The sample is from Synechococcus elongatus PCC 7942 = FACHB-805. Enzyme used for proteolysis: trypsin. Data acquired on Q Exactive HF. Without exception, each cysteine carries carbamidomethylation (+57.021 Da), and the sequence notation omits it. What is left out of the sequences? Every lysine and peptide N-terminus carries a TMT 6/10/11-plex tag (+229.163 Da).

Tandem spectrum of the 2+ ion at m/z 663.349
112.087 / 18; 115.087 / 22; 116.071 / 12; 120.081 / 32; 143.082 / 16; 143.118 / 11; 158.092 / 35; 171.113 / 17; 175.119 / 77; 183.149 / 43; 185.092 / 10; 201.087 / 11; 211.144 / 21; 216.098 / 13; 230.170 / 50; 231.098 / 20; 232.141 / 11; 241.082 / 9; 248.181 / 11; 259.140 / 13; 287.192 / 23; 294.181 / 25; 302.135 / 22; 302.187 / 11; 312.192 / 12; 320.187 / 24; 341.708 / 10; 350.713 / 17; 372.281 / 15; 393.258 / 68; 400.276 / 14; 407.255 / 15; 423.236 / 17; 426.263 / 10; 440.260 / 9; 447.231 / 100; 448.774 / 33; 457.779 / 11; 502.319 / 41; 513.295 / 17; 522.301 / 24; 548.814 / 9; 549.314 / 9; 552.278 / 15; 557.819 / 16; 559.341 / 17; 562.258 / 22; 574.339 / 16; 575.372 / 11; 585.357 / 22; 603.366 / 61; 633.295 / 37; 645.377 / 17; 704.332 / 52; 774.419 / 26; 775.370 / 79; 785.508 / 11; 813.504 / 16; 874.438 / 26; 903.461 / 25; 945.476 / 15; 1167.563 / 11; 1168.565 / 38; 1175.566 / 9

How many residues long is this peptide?
The peptide has 10 residues.

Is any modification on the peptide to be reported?
None to report.

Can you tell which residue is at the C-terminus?
Residue: arginine (R).

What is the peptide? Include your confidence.
GISSAEEFTR
Match probability: 0.99
Other possibilities: none

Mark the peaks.
imm R-17 112.087
imm F 120.081
y1-17 158.092
y1 175.119
cleaved tag 230.170
y2-17 259.140
b1 287.192
a2 372.281
b2 400.276
y3 423.236
y4 552.278
b4 574.339
b5 645.377
b6 774.419
b7 903.461

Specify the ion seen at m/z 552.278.
The peak at m/z 552.278 belongs to y4, i.e. the last 4 residues (EFTR), charge 1+.

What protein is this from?
Phycobiliprotein ApcE (apcE, P28035, Synechococcus sp.), residues 360 to 369.

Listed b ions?
b1, b2, b4, b5, b6 and b7.

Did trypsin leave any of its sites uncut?
Count: 0.